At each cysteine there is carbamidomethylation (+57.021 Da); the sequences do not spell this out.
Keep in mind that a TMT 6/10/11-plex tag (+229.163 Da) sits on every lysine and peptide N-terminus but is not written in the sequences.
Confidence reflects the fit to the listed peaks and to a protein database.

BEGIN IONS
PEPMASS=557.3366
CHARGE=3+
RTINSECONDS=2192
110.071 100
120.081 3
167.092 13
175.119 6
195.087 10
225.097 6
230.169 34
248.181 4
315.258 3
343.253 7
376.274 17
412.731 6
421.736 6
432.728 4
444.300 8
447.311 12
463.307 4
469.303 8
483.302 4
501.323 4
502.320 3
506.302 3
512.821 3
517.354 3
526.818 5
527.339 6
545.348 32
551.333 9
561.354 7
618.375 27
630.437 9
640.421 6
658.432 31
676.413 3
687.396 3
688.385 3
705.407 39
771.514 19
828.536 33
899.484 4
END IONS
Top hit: LTTILGHSGNAK
Conf.: secure
Calculated monoisotopic mass: 1668.9928 Da | Precursor mass error: -2.9 ppm | Cleavages seen: 11 of 11 | Species: Mus musculus | Observed mass: 1668.988 Da
Assignments:
| m/z | ion |
|---|---|
| 376.274 | y1 |
| 447.311 | y2 |
| 561.354 | y3 |
| 618.375 | y4 |
| 705.407 | y5 |
| 421.736 | y6++ |
| 899.484 | y7 |
| 343.253 | b1 |
| 444.300 | b2 |
| 545.348 | b3 |
| 658.432 | b4 |
| 771.514 | b5 |
| 828.536 | b6 |
| 483.302 | b7++ |
| 526.818 | b8++ |
| 687.396 | y5-H2O |
| 688.385 | y5-NH3 |
| 412.731 | y6-H2O++ |
| 527.339 | b3-H2O |
| 640.421 | b4-H2O |
| 315.258 | a1 |
| 517.354 | a3 |
| 630.437 | a4 |
| 551.333 | p-H2O+++ |
| 167.092 | internal GH-CO |
| 195.087 | internal GH |
| 225.097 | internal HS |
| 110.071 | imm(H) |
| 230.169 | cleaved tag |

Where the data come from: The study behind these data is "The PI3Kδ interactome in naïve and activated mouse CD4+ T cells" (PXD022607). The analysed material came from Mus musculus. Sample conditions: material: CD4+ T cell blasts; extract: streptavidin affinity purification; mixed: p110δ-AviTag vs control pull-down, unstimulated vs TCR-stimulated. Cleaved with trypsin. Peptides were fragmented with HCD and the spectra were recorded on Q Exactive Plus.